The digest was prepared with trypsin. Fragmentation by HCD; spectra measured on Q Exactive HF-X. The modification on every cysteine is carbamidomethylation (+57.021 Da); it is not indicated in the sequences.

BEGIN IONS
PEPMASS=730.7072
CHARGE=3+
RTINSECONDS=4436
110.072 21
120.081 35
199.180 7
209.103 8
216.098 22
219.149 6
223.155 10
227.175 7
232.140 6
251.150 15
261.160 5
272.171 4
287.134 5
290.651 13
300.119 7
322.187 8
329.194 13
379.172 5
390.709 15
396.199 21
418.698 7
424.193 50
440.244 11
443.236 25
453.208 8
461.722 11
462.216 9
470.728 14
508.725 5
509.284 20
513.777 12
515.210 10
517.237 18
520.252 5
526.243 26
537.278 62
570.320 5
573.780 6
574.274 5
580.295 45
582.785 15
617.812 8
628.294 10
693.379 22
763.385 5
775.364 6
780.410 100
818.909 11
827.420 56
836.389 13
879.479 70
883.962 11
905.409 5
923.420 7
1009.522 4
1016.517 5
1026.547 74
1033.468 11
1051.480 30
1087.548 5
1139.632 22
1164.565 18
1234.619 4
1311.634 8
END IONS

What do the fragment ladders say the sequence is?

A precursor at m/z 730.7072 with charge 3+ means a neutral mass of 2189.100 Da.

The y-ion series, read from the C-terminus, with a start of 19.018 (water plus a proton):
y2 272.171: +253.153 = a gap (could be P + R, in either order)
y3 329.194: +57.023 = G
y4 443.236: +114.042 = N
y5 580.295: +137.059 = H
y6 693.379: +113.084 = L/I
y7 780.410: +87.031 = S
y8 879.479: +99.069 = V
y9 1026.547: +147.068 = F
y10 1139.632: +113.085 = L/I
Whole peptide (MH+) minus the last y ion: 1050.48 = a gap of unknown composition

b ladder, starting at 1.007 for a proton, read from the N-terminus:
b2 216.098: +215.091 = a gap (could be N + T, or Q + S, in either order)
b3 287.134: +71.036 = A
b4 424.193: +137.059 = H
b5 537.278: +113.085 = L/I
b? 836.389: +299.111 = a gap of unknown composition
b? 923.420: +87.031 = S
b? 1051.480: +128.060 = Q
b? 1164.565: +113.085 = L/I
b? 1311.634: +147.069 = F

From these steps alone: <215.091>AHL<299.111>SQLFVSLHNG<253.153>. L stands for leucine or isoleucine, which have the same mass.

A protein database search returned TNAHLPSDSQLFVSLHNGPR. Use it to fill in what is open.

215.091 = TN (calculated 215.091)
299.111 = PSD (calculated 299.112)
253.153 = PR (calculated 253.154)
Its calculated mass is 2189.098 Da, and the precursor gives 2189.100.

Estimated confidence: 0.99
Peak assignments:
H immonium 110.072
F immonium 120.081
internal-AH 209.103
b2 216.098
internal-HL-CO 223.155
internal-HL 251.150
internal-LF 261.160
y2 272.171
b3 287.134
y5 2+ 290.651
internal-PSD 300.119
internal-AHL 322.187
y3 329.194
y7 2+ 390.709
a4 396.199
b8 2+ 418.698
b4 424.193
y8 2+ 440.244
y4 443.236
b9-H2O 2+ 453.208
b9 2+ 462.216
a5 509.284
y9 2+ 513.777
internal-PSDSQ 515.210
b10-H2O 2+ 517.237
b5-NH3 520.252
b10 2+ 526.243
b5 537.278
y10 2+ 570.320
b11-H2O 2+ 573.780
b11-NH3 2+ 574.274
y5 580.295
b11 2+ 582.785
internal-PSDSQL 628.294
y6 693.379
y7-NH3 763.385
y7 780.410
y15-NH3 2+ 818.909
y15 2+ 827.420
b8 836.389
y8 879.479
y16 2+ 883.962
b9-H2O 905.409
b9 923.420
y9-NH3 1009.522
y9 1026.547
b10-H2O 1033.468
b10 1051.480
y10 1139.632
b11 1164.565
b12 1311.634